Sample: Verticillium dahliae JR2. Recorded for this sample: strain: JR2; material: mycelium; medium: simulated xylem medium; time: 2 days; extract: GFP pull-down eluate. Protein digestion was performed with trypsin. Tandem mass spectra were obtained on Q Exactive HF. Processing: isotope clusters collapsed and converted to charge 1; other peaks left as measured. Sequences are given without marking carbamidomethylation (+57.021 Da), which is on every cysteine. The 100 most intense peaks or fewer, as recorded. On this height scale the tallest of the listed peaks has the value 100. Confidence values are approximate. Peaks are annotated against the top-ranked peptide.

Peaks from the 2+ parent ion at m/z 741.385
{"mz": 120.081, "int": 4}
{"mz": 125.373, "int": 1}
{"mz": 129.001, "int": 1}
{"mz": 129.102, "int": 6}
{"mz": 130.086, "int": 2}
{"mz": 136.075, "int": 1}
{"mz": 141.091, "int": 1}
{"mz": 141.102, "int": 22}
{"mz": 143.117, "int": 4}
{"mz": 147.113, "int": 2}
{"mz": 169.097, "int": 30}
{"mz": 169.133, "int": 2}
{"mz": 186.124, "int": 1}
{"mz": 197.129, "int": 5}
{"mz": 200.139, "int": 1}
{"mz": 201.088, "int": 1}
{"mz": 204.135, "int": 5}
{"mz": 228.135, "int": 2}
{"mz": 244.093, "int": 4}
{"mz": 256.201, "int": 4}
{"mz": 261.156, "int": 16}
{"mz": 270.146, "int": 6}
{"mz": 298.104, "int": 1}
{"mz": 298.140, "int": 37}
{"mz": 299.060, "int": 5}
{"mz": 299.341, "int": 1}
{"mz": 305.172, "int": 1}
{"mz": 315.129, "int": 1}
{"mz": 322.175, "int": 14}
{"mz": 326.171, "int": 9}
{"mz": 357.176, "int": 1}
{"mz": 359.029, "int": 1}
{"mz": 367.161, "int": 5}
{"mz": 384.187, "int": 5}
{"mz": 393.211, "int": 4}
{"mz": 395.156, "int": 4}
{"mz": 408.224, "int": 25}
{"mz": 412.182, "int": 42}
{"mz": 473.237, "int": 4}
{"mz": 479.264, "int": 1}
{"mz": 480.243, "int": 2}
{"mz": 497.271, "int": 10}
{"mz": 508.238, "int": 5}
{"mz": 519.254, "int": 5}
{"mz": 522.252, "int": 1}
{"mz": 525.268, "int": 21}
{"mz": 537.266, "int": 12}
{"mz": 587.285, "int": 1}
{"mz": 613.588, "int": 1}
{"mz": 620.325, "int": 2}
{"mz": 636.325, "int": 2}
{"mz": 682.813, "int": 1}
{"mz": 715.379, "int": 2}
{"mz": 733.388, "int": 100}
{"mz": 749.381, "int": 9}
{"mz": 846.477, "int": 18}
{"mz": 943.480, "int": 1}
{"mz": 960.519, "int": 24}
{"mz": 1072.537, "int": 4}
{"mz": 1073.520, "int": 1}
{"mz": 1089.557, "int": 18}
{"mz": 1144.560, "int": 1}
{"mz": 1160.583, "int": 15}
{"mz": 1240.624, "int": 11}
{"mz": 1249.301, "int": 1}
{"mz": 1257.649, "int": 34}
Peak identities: y1 +K = 147.113 | y2 +G = 204.135 | y3 +G = 261.156 | y4 +F = 408.224 | y5 +E = 537.266 | y6 +V = 636.325 | y7 +P = 733.388 | y8 +L = 846.477 | y9 +N = 960.519 | y10 +E = 1089.557 | y11 +A = 1160.583 | y12 +P = 1257.649 | b3 +(-17.03)-QIP = 322.175 | b4 +A = 393.211 | b5 +E = 522.252 | b7 +NL = 749.381 | y1-18 = 129.102 | y1-17 = 130.086 | y2-18 = 186.124 | y5-18 = 519.254 | y7-18 = 715.379 | y9-17 = 943.480 | y10-17 = 1072.537 | y12-17 = 1240.624 | y12-18^2 = 620.325 | a2 = 197.129 | int(PA-28) = 141.102 | int(PA) = 169.097 | int(NL-28) = 200.139 | int(AE) = 201.088 | int(NL) = 228.135 | int(EN) = 244.093 | int(PAE) = 298.140 | int(AEN) = 315.129 | int(PVE) = 326.171 | int(ENL) = 357.176 | int(PAEN) = 412.182 | int(PVEF) = 473.237 | int(PAENL) = 525.268 | int(PVEFGG) = 587.285 | immonium F = 120.081
Best match: (-17.03)-QIPAENLPVEFGGK - near certain
PTMs: cyclisation to pyroglutamate on the N-terminus
Explained intensity: 88%
Cleavages seen: 12 of 13
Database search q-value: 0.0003
Order not fixed by the main ion series: Q1-I2